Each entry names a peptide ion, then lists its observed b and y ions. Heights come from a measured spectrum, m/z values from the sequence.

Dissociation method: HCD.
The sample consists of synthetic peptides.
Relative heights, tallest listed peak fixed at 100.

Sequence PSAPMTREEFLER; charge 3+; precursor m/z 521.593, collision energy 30
175.119 5 y1
185.092 8 b2
256.129 4 b3
540.278 2 y8^2
564.314 2 y4
605.798 2 y9^2
654.324 59 y10^2
689.843 43 y11^2
733.359 100 y12^2

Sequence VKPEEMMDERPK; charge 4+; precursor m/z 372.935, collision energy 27
147.113 10 y1
200.637 4 y3^2
228.171 5 b2
244.166 16 y2
265.158 52 y4^2
322.672 13 y5^2
388.192 25 y6^2
400.267 16 y3
421.190 17 y10^3
453.712 13 y7^2
463.888 23 y11^3
518.234 3 y8^2
529.309 55 y4
582.755 4 y9^2
583.309 5 b5
623.284 3 b10^2
631.281 40 y10^2
644.336 100 y5
714.349 3 b6
775.377 38 y6
906.417 8 y7
1035.460 9 y8
1164.502 4 y9

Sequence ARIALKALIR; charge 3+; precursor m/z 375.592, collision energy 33
175.119 31 y1
228.146 12 b2
288.203 20 y2
300.713 2 y5^2
341.230 11 b3
362.745 10 b7^2
401.287 37 y3
412.267 51 b4
472.324 100 y4
525.351 37 b5
600.419 18 y5
653.446 10 b6
713.503 2 y6
724.483 2 b7

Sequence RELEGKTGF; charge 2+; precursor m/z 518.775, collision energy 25
166.086 22 y1
223.108 20 y2
324.155 39 y3
357.201 6 b6^2
399.235 13 b3
407.725 46 b7^2
436.235 57 b8^2
452.250 4 y4
509.272 15 y5
528.278 28 b4
585.299 13 b5
713.394 100 b6
751.398 3 y7
814.442 12 b7
880.441 4 y8

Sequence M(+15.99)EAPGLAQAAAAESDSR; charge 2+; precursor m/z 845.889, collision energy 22
262.151 8 y2
277.085 35 b2
348.122 80 b3
377.178 2 y3
464.210 9 y4
502.197 2 b5
593.253 10 y5
615.281 16 b6
664.290 16 y6
672.331 100 y14^2
686.318 13 b7
707.850 38 y15^2
735.327 14 y7
806.364 14 y8
814.376 16 b8
877.401 13 y9
885.413 7 b9
956.451 7 b10
1005.460 14 y10
1027.488 6 b11
1076.497 20 y11
1098.525 4 b12
1189.581 2 y12
1227.567 3 b13
1246.602 2 y13
1343.655 62 y14
1414.692 4 y15
1429.626 2 b15

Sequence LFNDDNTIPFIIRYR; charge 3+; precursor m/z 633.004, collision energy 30
175.119 2 y1
261.160 11 b2
375.203 2 b3
482.790 15 y7^2
539.332 6 y8^2
589.856 7 y9^2
646.877 23 y10^2
704.391 24 y11^2
761.904 25 y12^2
818.926 100 y13^2
892.460 26 y14^2
964.573 6 y7

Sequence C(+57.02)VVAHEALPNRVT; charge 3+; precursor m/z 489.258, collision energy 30
110.071 7 imm(H)
120.066 6 y1
260.106 11 b2
284.139 7 b5^2
293.669 28 y5^2
348.660 25 b6^2
350.211 1 y6^2
359.175 3 b3
375.235 1 y3
384.179 22 b7^2
430.212 3 b4
450.251 2 y8^2
489.278 14 y4
518.780 20 y9^2
554.299 8 y10^2
567.271 5 b5
586.331 100 y5
603.833 22 y11^2
653.367 6 y12^2
696.313 5 b6
699.415 12 y6
767.350 19 b7
770.452 16 y7
880.435 3 b8
899.495 11 y8

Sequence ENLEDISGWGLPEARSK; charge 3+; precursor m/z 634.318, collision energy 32
147.113 2 y1
244.093 14 b2
344.193 20 y6^2
357.177 2 b3
461.283 12 y4
522.285 2 y9^2
550.796 8 y10^2
590.326 7 y5
594.312 26 y11^2
650.854 12 y12^2
687.378 100 y6
708.367 27 y13^2
772.889 19 y14^2
800.462 6 y7
829.431 12 y15^2
857.484 37 y8
1043.563 6 y9
1100.585 9 y10
1187.617 16 y11

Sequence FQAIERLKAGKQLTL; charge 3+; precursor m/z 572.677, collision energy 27
132.102 3 y1
233.150 7 y2
276.134 31 b2
347.171 7 b3
474.292 2 y4
493.793 3 b8^2
529.311 12 b9^2
564.367 3 y10^2
621.870 1 b11^2
628.888 7 y11^2
659.409 2 y6
685.430 16 y12^2
720.948 100 y13^2
730.446 6 y7
742.441 8 b13^2
784.978 11 y14^2
792.965 4 b14^2

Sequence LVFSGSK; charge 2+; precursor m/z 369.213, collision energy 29
147.113 11 y1
213.160 15 b2
234.145 15 y2
291.166 28 y3
378.198 39 y4
525.267 100 y5
624.335 26 y6

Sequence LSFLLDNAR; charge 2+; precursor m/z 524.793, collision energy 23
175.119 2 y1
201.123 31 b2
246.156 2 y2
348.192 30 b3
351.201 2 y6^2
360.199 8 y3
424.735 58 y7^2
461.276 27 b4
468.251 8 y8^2
475.226 56 y4
574.360 8 b5
588.310 100 y5
689.387 1 b6
701.394 44 y6
848.462 40 y7
935.495 20 y8

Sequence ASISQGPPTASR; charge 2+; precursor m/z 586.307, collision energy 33
159.076 6 b2
175.119 4 y1
262.151 4 y2
272.160 4 b3
314.674 9 y6^2
333.188 4 y3
359.193 9 b4
407.214 2 y8^2
434.236 3 y4
450.730 3 y9^2
487.251 1 b5
531.289 9 y5
544.273 3 b6
628.341 58 y6
685.363 100 y7
813.421 26 y8
900.453 52 y9
1013.537 3 y10

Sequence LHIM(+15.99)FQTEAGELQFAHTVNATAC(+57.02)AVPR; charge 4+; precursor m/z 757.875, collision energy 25
251.150 10 b2
272.172 26 y2
301.658 23 y5^2
337.176 13 y6^2
371.240 21 y3
387.700 9 y7^2
393.702 6 b6^2
442.277 30 y4
444.226 14 b7^2
508.747 11 b8^2
511.270 11 b4
544.266 16 b9^2
572.776 12 b10^2
602.308 80 y5
637.298 23 b11^2
648.828 4 y12^2
657.652 4 b17^3
658.338 10 b5
673.345 51 y6
684.346 4 y13^2
690.675 3 b18^3
693.840 10 b12^2
728.690 6 b19^3
752.369 41 b20^3
757.880 100 y14^2
774.393 35 y7
786.051 10 b21^3
786.397 39 b6
821.910 37 y15^2
831.403 4 b14^2
845.430 13 y8
878.452 45 y16^2
887.444 10 b7
935.451 5 b16^2
942.973 12 y17^2
959.473 33 y9
971.484 68 y18^2
972.469 19 y26^3
985.975 5 b17^2
1007.002 44 y19^2
1016.487 25 b8
1035.509 39 b18^2
1071.523 19 y20^2
1087.524 18 b9
1092.531 33 b19^2
1122.047 9 y21^2
1128.049 26 b20^2
1144.546 9 b10
1178.573 12 b21^2
1214.092 5 b22^2
1273.588 20 b11

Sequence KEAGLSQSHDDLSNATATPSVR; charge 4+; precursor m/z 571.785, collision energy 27
175.119 6 y1
229.640 22 y4^2
280.164 13 y5^2
361.219 5 y3
458.272 100 y4
499.287 3 b5
518.578 8 b15^3
527.252 3 b10^2
552.260 13 b16^3
559.320 56 y5
584.765 21 b11^2
609.622 6 b18^3
630.357 60 y6
641.307 27 b12^2
676.331 17 y20^3
684.823 24 b13^2
714.378 5 b7
719.345 5 y21^3
731.405 27 y7
741.845 73 b14^2
777.363 56 b15^2
802.442 3 y8
827.887 11 b16^2
863.406 10 b17^2